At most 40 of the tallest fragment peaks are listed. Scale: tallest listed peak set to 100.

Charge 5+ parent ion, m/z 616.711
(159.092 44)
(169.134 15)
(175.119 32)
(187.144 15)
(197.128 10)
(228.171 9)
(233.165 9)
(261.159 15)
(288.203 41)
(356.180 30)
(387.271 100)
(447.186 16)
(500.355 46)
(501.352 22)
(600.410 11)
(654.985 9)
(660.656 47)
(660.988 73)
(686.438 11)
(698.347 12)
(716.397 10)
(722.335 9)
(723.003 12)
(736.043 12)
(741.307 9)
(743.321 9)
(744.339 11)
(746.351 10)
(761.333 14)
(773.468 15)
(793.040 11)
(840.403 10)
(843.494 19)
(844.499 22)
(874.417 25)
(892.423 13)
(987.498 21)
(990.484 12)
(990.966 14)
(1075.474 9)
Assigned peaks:
y1: 175.119
y2: 288.203
y3: 387.271
y4: 500.355
y5: 686.438
y6: 773.468
y7: 844.499
y15(2+): 892.423
y17(2+): 990.484
y17(3+): 660.656
y18(3+): 698.347
y19(3+): 736.043
b2: 228.171
b7: 761.333
b8: 874.417
b9: 987.498
b19(3+): 722.335
b7-H2O: 743.321
int PV-CO: 169.134
int PV: 197.128
imm(W): 159.092
y17(3+) 13C: 660.988
Candidate peptides:
#1 VKDDSESLLLPVYMGVEHNAASWLVLR with a calcium ion in place of two protons (+37.947 Da); the site is not settled	fairly high, 90%
Source protein: Major outer membrane protein (Bd0427, Q6MQN4); Position in protein: 259-285; Observed mass: 3078.519 Da

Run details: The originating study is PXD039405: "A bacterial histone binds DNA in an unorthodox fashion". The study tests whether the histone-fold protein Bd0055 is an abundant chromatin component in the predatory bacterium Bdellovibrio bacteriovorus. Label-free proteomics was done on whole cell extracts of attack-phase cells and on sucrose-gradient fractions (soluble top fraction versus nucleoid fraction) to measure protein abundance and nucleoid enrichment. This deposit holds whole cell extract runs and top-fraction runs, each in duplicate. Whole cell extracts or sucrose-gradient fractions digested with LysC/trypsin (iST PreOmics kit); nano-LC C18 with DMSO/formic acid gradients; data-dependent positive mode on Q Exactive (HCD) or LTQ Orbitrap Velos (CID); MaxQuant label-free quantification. Sample details: organism: Bdellovibrio bacteriovorus; material: cells; extract: whole cell extract; method: Q Exactive, HCD, 120 min gradient. The enzyme used for digestion was trypsin. Fragmentation | HCD.